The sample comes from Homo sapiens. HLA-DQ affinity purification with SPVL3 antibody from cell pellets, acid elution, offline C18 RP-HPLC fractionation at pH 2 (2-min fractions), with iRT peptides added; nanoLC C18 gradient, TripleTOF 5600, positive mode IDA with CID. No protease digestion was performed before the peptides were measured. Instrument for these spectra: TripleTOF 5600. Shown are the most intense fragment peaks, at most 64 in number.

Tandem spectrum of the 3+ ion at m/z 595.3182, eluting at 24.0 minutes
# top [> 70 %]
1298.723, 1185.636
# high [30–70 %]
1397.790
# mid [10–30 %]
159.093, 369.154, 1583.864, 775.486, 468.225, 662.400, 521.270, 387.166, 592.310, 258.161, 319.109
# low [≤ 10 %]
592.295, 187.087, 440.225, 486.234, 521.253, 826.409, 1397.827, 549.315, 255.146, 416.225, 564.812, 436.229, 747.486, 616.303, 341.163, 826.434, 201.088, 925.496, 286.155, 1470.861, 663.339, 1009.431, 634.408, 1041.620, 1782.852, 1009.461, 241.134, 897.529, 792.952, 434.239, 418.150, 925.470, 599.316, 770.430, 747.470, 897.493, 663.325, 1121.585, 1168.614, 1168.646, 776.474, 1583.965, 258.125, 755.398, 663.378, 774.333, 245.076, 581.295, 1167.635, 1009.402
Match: EAWVIGSVVARAEGSPR
P(correct): 90%
Modified residues: none; Molecular formula: C78H126N24O24; Mass error: -2.7 ppm; Cleavages seen: 7 of 16; Protein: Trifunctional purine biosynthetic protein adenosine-3 (GART, P22102); Taxon: Homo sapiens; Observed mass: 1782.933 Da
Peaks accounted for:
416.225: y4
616.303: y6
564.812: y11²⁺
1185.636: y12
1298.723: y13
1397.790: y14
1583.864: y15
201.088: b2
387.166: b3
486.234: b4
599.316: b5
1168.646: b11
255.146: y2-NH3
826.409: y8-NH3
925.496: y9-NH3
1167.635: y12-H2O
1168.614: y12-NH3
369.154: b3-H2O
468.225: b4-H2O
258.125: int AW
258.161: int WV-CO
286.155: int WV
159.093: imm(W)